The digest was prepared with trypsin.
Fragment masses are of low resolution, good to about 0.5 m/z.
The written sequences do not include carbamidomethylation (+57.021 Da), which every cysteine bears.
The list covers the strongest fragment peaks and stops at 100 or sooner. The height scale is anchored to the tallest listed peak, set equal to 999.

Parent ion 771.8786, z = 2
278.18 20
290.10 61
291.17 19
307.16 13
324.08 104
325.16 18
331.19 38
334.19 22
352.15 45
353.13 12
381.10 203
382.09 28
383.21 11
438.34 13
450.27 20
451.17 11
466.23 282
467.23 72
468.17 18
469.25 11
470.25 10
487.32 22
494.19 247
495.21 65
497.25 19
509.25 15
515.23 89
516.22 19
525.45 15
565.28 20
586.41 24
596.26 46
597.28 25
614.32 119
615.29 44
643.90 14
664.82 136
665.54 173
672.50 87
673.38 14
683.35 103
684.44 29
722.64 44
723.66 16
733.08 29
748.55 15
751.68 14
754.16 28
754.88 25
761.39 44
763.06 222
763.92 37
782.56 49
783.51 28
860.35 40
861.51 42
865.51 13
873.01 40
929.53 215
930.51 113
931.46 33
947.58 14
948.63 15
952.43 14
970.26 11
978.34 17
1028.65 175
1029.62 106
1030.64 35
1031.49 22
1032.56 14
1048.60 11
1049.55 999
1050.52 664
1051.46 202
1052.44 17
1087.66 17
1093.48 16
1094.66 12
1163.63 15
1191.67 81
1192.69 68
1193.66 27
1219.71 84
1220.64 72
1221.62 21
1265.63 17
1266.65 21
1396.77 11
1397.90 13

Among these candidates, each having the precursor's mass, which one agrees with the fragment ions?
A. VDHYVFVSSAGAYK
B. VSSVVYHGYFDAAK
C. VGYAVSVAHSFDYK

A, sequence VDHYVFVSSAGAYK. Count the b and y ions that match: 18 for A, 2 for B and 2 for C.

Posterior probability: 0.99
Fragment annotation:
mz,ion
763.06,precursor-18^2
929.53,y9
381.10,y3
1028.65,y10
664.82,y12^2
614.32,b5
930.51,y9 isotope
1029.62,y10 isotope
324.08,a3
683.35,y7
515.23,b4
1191.67,y11
1192.69,y11 isotope
782.56,y8
352.15,b3
615.29,b5 isotope
761.39,b6
860.35,b7
684.44,y7 isotope
382.09,y3 isotope
783.51,y8 isotope
586.41,a5
487.32,a4
334.19,b3-18
516.22,b4 isotope
353.13,b3 isotope